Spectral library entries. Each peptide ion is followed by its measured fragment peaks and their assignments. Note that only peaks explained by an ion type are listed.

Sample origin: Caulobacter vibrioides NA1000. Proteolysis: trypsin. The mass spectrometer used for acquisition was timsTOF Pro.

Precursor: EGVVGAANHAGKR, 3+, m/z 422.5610
284.668	57	y5(2+)
323.145	18	ANH internal
360.230	15	y3
368.695	19	y7-NH3(2+)
431.272	100	y4
441.233	36	y9(2+)
490.771	36	y10(2+)
540.300	17	y11(2+)
568.336	52	y5
665.351	19	y6-NH3
682.377	78	y6
736.391	14	y7-NH3
753.407	51	y7
Probability correct: 99%